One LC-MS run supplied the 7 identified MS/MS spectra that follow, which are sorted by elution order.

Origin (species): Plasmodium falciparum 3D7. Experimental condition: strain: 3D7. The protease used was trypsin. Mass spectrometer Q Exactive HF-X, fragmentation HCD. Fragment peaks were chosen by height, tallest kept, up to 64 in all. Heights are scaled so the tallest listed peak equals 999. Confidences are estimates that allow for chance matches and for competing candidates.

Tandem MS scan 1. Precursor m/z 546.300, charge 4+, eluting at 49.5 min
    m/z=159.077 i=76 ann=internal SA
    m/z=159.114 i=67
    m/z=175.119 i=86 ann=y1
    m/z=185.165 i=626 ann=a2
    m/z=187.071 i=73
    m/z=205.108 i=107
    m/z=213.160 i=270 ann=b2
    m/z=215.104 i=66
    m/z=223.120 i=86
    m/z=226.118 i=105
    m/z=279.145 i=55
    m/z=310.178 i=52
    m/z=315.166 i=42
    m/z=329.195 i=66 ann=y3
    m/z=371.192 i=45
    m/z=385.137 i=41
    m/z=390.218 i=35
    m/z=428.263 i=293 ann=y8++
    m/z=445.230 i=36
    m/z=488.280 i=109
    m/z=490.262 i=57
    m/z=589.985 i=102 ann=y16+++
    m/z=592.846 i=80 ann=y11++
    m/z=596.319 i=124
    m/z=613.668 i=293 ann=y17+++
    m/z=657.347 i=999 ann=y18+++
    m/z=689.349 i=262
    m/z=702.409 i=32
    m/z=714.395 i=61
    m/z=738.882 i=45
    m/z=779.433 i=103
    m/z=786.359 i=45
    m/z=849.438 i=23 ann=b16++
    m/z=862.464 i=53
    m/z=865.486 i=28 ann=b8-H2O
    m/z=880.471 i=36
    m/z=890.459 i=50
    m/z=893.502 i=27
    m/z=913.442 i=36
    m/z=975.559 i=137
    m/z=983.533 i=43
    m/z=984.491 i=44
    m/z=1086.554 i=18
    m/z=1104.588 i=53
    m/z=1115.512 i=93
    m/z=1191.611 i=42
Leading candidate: VLMATNRPDTLDSALVRPGR 90%

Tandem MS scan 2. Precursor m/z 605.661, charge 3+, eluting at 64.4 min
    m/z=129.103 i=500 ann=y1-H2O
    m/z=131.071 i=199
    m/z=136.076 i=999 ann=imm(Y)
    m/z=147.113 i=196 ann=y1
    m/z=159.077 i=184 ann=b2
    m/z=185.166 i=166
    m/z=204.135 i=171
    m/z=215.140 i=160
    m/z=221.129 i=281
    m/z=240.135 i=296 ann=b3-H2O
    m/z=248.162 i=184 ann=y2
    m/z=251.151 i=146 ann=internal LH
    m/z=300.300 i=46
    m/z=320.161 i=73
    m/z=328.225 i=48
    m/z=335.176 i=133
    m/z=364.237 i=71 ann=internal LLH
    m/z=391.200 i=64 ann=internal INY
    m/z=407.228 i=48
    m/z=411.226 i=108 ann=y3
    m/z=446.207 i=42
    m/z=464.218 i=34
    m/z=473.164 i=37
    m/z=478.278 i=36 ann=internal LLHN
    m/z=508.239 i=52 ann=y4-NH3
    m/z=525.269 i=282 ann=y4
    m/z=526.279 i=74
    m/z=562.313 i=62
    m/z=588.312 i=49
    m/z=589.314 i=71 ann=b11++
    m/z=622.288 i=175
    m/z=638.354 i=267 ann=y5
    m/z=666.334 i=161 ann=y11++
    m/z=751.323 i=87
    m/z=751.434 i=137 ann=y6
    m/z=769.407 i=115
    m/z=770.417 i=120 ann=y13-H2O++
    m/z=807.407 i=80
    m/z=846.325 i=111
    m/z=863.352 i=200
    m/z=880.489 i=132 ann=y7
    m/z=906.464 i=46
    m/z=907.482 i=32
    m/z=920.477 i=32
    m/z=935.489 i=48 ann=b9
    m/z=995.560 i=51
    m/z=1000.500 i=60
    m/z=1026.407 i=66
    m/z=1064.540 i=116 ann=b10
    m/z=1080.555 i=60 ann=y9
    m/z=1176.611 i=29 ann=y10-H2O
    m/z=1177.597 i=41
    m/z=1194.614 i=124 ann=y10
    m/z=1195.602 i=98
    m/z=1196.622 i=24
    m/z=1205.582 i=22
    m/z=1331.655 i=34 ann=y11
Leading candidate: GTVLLHNAEELINYTK 99%

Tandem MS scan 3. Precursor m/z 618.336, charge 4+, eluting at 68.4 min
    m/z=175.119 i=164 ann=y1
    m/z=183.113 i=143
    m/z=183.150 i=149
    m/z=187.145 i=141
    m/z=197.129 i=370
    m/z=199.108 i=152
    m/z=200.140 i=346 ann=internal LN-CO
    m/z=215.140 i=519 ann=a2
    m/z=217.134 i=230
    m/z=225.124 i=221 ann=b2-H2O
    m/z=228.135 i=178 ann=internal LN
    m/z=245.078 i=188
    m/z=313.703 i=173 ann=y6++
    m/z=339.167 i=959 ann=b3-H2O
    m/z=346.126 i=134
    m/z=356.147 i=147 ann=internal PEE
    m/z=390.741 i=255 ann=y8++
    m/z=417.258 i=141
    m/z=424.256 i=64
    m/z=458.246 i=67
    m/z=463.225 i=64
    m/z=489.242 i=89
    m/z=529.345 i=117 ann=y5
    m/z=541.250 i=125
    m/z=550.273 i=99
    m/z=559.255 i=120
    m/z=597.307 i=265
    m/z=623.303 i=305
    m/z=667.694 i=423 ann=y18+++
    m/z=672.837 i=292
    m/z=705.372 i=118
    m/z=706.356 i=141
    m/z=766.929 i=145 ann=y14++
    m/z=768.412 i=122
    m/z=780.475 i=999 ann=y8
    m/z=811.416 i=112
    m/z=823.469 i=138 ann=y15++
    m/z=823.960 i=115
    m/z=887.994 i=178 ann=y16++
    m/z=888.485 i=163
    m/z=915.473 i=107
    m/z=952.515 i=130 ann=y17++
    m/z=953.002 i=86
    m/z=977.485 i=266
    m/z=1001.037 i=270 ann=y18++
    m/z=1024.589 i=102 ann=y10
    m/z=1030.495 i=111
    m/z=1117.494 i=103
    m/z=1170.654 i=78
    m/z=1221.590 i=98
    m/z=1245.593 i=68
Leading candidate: ELNLPEEITNRHPFPGPGLAIR 90%

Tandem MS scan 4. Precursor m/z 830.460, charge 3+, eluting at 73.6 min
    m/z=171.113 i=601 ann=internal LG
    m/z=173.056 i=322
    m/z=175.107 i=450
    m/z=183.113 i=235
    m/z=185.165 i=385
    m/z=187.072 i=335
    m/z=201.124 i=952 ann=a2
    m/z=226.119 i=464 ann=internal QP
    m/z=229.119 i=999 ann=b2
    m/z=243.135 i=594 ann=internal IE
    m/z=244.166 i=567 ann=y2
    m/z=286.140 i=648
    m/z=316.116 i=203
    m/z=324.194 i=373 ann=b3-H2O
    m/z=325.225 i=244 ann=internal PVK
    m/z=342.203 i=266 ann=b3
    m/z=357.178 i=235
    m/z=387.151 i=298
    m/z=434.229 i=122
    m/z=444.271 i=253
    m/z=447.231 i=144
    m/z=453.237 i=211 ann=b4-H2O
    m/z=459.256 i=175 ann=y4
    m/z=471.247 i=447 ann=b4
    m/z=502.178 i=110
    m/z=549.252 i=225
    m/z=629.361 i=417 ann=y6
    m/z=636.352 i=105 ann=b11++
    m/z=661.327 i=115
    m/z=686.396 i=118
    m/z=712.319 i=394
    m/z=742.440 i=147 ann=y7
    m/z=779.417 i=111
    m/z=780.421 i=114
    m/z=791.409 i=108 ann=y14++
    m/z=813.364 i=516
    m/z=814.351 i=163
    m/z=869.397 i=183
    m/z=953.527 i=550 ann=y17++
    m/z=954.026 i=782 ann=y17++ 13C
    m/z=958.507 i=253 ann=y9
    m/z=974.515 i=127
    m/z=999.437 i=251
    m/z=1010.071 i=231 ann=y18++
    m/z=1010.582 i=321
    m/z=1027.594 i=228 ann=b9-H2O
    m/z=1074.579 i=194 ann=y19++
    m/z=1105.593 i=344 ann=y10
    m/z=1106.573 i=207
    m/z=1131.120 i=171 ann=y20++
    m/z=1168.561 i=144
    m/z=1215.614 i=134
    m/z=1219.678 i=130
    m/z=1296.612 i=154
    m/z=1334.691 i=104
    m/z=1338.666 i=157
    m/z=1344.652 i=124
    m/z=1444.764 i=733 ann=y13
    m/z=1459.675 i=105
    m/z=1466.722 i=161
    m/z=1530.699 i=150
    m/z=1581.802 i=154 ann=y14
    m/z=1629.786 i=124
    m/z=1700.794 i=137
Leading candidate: EVIELPVKHPEIFESLGISQPK 99%

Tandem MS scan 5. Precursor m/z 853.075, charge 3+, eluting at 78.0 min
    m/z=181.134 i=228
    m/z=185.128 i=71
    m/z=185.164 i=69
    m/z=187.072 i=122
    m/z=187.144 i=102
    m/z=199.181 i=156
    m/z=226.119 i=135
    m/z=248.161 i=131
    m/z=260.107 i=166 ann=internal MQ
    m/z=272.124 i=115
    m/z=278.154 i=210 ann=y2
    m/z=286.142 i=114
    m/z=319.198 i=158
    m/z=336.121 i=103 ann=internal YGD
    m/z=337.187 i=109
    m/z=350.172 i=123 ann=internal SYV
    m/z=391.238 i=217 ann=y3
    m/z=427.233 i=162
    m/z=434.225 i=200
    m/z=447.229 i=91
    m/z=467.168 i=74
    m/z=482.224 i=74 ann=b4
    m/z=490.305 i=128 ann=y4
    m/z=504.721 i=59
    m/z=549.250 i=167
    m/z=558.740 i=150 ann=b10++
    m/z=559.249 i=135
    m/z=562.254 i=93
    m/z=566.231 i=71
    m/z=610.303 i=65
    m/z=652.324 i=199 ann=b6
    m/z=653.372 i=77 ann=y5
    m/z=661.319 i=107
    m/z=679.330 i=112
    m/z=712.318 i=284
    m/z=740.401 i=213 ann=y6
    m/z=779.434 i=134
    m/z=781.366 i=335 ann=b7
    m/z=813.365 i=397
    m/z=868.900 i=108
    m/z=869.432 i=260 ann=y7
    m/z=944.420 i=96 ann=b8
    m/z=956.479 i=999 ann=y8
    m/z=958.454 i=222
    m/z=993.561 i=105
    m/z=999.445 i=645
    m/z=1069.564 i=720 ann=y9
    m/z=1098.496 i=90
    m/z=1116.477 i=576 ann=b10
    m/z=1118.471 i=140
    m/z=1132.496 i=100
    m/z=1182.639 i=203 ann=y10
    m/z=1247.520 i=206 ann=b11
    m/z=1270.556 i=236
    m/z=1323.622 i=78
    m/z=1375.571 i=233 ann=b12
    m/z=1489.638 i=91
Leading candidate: MVHNGIEYGDMQLISESYVIMK 99%

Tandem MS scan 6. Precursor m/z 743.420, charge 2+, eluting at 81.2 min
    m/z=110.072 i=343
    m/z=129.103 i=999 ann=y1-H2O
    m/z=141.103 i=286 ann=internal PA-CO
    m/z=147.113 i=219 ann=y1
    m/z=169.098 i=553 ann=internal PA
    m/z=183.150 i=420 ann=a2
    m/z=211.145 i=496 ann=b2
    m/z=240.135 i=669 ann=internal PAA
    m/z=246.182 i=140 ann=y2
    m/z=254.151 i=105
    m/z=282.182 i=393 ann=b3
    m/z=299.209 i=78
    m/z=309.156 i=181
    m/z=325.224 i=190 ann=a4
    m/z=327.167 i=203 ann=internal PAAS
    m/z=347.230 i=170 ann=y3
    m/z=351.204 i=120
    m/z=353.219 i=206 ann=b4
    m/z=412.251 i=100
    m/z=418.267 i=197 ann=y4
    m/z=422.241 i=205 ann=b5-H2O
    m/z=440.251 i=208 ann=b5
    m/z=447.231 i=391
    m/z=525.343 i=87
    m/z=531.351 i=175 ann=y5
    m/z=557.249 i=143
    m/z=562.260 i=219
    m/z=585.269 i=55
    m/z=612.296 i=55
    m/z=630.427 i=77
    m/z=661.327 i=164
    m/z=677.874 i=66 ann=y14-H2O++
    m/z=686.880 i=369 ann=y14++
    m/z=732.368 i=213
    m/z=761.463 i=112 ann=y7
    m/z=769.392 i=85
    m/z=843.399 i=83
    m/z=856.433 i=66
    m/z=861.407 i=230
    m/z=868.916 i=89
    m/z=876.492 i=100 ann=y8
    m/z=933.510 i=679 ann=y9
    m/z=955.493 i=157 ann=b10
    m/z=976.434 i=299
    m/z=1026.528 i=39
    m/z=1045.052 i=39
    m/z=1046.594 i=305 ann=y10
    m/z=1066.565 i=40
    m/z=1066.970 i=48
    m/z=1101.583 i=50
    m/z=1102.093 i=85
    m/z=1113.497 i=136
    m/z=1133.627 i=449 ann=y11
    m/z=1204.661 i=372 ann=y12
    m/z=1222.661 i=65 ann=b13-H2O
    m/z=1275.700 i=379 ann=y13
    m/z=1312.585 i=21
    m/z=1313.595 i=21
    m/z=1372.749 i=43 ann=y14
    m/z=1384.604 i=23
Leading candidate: LPAASLGDMVLATVK 99%

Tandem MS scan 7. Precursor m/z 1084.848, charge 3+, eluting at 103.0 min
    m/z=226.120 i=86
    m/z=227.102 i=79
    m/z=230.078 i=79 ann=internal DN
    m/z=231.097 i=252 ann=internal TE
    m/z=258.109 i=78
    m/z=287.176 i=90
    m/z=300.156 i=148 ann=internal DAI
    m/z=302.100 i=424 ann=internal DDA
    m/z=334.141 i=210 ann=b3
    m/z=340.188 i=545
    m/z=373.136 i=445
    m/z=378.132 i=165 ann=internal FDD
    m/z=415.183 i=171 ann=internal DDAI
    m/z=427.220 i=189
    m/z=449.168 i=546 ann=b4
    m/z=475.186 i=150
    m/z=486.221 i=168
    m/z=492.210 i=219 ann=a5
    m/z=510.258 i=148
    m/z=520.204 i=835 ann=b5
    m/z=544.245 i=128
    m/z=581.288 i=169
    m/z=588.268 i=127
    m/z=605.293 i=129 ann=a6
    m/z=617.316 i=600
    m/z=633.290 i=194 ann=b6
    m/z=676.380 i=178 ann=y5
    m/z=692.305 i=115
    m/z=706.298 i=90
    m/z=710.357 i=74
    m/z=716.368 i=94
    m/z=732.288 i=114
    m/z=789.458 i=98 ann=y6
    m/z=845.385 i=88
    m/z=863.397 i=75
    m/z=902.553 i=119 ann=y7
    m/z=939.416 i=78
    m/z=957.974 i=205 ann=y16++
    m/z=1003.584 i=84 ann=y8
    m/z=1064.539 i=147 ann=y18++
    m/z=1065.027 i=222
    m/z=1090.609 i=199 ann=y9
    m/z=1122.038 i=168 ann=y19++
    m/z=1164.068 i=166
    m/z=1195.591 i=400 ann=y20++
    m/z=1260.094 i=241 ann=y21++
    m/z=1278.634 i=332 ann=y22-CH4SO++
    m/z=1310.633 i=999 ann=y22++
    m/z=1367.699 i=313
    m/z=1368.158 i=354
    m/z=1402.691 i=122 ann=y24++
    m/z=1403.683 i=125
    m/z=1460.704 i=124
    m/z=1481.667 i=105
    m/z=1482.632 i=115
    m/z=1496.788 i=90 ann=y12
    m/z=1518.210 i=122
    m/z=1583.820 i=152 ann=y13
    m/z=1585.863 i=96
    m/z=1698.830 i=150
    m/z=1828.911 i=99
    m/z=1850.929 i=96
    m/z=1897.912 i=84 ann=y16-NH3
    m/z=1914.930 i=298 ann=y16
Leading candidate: AFDDAITEFDNVSEDSYKDSTLIM[Oxidation]QLLR 99%